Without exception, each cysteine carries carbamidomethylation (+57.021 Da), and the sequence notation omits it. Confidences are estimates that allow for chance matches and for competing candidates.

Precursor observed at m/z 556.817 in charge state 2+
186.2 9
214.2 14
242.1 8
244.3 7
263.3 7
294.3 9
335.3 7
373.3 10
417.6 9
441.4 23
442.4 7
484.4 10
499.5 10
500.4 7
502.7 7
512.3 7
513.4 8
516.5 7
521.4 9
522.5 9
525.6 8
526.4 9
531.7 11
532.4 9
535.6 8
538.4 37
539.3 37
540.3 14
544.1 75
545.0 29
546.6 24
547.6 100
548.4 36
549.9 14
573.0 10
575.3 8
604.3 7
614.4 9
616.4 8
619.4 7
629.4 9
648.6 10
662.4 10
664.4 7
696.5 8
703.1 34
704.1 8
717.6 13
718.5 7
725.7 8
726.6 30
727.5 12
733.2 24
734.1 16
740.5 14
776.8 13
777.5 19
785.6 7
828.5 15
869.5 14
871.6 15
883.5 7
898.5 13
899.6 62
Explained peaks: 244.3 (y2) | 373.3 (y3) | 614.4 (y5) | 727.5 (y6) | 828.5 (y7) | 899.6 (y8) | 214.2 (b2) | 740.5 (b7) | 869.5 (b8) | 186.2 (a2) | 547.6 (precursor-H2O++)
Interpretation: NVATLQIEPK
Match confidence: 99%
Modifications: none; Formula: C49H85N13O16; Calculated mass: 1111.6237 Da; Bonds covered: 6 of 9; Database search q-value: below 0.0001; Residues whose order the peaks leave open: N1-V2, Q6-I7, P9-K10

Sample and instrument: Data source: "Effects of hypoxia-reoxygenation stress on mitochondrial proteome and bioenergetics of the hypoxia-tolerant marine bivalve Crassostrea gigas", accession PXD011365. The sample was obtained from Magallana gigas. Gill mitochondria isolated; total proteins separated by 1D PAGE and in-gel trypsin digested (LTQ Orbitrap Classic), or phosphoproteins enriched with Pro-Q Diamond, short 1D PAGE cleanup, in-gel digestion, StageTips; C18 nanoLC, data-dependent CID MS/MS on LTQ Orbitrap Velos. Experimental condition: material: gill mitochondria; extract: phosphoprotein-enriched mitochondrial proteins. Protease for the digest: trypsin. Fragment tolerance: 0.5 m/z.